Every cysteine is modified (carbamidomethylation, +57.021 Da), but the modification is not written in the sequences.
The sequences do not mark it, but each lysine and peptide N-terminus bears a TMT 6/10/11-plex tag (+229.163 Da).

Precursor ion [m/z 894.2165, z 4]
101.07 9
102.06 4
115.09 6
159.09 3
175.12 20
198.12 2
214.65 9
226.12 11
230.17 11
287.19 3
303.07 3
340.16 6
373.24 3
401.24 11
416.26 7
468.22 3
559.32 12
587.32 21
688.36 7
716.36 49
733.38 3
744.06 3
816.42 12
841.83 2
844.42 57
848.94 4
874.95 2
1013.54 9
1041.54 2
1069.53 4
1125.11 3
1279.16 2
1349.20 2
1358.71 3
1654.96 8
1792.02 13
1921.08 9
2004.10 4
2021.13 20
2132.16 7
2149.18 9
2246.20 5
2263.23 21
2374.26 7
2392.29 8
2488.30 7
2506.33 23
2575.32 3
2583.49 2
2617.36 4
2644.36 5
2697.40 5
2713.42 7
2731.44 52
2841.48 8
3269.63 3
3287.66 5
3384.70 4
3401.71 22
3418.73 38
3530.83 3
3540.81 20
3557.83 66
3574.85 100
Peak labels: 101.07 = imm Q, 102.06 = imm E, 159.09 = imm W, 175.12 = y1, 198.12 = QP-CO internal, 226.12 = QP internal, 230.17 = cleaved tag, 287.19 = b1, 340.16 = PQN internal, 373.24 = a2, 401.24 = b2, 416.26 = y3, 468.22 = QPQN internal, 559.32 = a3, 587.32 = b3, 688.36 = a4, 716.36 = b4, 816.42 = a5, 844.42 = b5, 1013.54 = y9, 1041.54 = a7, 1069.53 = b7, 1654.96 = y12, 1792.02 = y13, 2004.10 = y15-NH3, 2021.13 = y15, 2132.16 = y16-NH3, 2149.18 = y16, 2246.20 = y17-NH3, 2263.23 = y17, 2374.26 = y18-NH3, 2488.30 = y19-NH3, 2713.42 = y21-NH3, 2841.48 = y22-NH3, 3269.63 = b24-NH3, 3287.66 = y25
Top candidate: GNWEQPQNQNQTQHKQRPQATAEQIR
P(correct): 0.99
PTMs: only the fixed ones | Chemical formula: C145[13C]8H243N49[15N]2O48 | Theoretical neutral mass: 3572.8351 Da | Precursor error: +0.5 ppm | Explained intensity: 49% | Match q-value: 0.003 | Residues whose order the peaks leave open: P6-Q7, N8-Q9, T12-Q13, K15-R17, P18-E23, Q24-I25

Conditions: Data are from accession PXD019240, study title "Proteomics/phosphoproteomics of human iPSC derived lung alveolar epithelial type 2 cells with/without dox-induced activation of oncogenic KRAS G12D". This sample is of Homo sapiens origin. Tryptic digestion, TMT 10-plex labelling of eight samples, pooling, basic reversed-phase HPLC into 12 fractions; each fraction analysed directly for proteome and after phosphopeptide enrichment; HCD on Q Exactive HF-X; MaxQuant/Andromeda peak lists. Sample conditions: strain: iPSC line with NKX2-1 GFP and SFTPC tdTomato reporters; material: iPSC-derived alveolar epithelial type 2 cells; genotype: doxycycline-inducible KRAS G12D in AAVS1; extract: whole proteome; tmt mix: doxycycline vs vehicle. The proteins were cleaved with trypsin. These spectra were measured on Q Exactive HF-X. Charge deconvolution was applied to those fragments whose charge was readable.